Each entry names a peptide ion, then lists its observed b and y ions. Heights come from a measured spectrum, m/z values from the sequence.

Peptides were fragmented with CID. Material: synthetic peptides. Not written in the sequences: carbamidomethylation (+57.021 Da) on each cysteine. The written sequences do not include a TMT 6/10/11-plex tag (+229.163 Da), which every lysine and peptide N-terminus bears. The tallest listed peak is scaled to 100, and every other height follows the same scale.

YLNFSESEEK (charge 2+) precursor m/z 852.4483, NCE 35
376.276 59 y(1)
393.234 79 b(1)
505.318 64 y(2)
506.318 61 b(2)
620.361 79 b(3)
634.361 22 y(3)
721.393 96 y(4)
767.429 63 b(4)
854.461 5 b(5)
937.468 100 y(6)
983.504 71 b(6)
1070.536 21 b(7)
1084.536 64 y(7)
1198.579 96 y(8)
1199.578 83 b(8)
1311.663 82 y(9)
1328.621 44 b(9)

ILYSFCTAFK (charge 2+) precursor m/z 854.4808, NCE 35
343.254 52 b(1)
376.276 38 y(1)
428.233 7 y(5)²⁺
456.338 68 b(2)
523.344 47 y(2)
594.381 32 y(3)
619.402 72 b(3)
683.357 4 y(9)²⁺
695.429 36 y(4)
706.434 43 b(4)
1002.528 47 y(6)
1013.533 20 b(6)
1089.560 92 y(7)
1114.580 19 b(7)
1185.618 23 b(8)
1252.623 87 y(8)
1332.686 23 b(9)
1365.707 100 y(9)

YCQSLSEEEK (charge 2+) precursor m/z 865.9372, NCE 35
376.276 72 y(1)
393.234 43 b(1)
505.318 69 y(2)
525.779 17 y(7)²⁺
553.264 42 b(2)
634.361 78 y(3)
681.323 59 b(3)
763.404 37 y(4)
768.355 65 b(4)
850.436 100 y(5)
881.439 46 b(5)
963.520 45 y(6)
968.471 36 b(6)
1050.552 74 y(7)
1097.513 65 b(7)
1178.610 27 y(8)
1226.556 73 b(8)
1338.641 81 y(9)
1355.599 72 b(9)

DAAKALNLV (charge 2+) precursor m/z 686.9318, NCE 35
345.197 12 b(1)
416.234 4 b(2)
422.768 11 b(4)²⁺
458.297 20 y(4)
487.271 4 b(3)
514.829 34 b(6)²⁺
571.850 89 b(7)²⁺
628.392 100 b(8)²⁺
844.529 3 b(4)
886.592 5 y(6)
915.566 3 b(5)
957.629 5 y(7)
1028.651 16 b(6)
1142.693 1 b(7)